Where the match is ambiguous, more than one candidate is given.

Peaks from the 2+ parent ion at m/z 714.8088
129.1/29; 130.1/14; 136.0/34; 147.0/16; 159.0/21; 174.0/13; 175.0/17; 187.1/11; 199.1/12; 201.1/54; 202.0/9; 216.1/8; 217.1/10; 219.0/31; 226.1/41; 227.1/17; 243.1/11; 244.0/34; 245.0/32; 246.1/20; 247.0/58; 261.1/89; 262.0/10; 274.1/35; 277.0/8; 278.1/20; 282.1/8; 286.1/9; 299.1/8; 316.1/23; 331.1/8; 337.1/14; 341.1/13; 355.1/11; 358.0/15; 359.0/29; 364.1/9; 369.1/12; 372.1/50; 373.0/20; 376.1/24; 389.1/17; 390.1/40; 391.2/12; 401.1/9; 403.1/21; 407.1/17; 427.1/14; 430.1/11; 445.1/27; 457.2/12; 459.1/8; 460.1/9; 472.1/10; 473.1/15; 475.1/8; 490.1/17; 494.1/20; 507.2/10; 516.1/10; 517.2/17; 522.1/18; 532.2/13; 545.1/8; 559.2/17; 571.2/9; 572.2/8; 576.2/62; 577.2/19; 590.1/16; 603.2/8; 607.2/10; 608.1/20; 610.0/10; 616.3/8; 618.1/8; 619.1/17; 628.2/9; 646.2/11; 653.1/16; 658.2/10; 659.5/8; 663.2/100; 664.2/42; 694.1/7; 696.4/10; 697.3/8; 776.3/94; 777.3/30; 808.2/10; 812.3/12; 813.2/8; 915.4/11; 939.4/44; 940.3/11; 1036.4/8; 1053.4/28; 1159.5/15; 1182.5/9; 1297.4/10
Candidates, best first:
1. MDENYLSWENK	99%
PTMs: none
Mass error: +0.2 ppm
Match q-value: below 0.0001
Organism: Trichodesmium erythraeum
Peak labels: imm(Y) at 136.0; y1 at 147.0; imm(W) at 159.0; a2 at 219.0; y2-18 at 243.1; y2-17 at 244.0; b2 at 247.0; y2 at 261.1; b3-18 at 358.0; y3-18 at 372.1; b3 at 376.1; y3 at 390.1; y3 13C at 391.2; b4-18 at 472.1; b4-17 at 473.1; b4 at 490.1; y4-17 at 559.2; y4 at 576.2; y4 13C at 577.2; y5-17 at 646.2; b5 at 653.1; y5 at 663.2; y5 13C at 664.2; y6 at 776.3; y6 13C at 777.3; y7 at 939.4; y7 13C at 940.3; y8-17 at 1036.4; y8 at 1053.4; y9 at 1182.5; y10 at 1297.4

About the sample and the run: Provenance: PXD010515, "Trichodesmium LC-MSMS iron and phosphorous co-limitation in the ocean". The sample analysed here came from Trichodesmium erythraeum IMS101. Recorded for this sample: strain: IMS101. Proteins were cut into peptides with trypsin. MS/MS acquired on Orbitrap Fusion. Fragment m/z values are accurate only to about 0.5.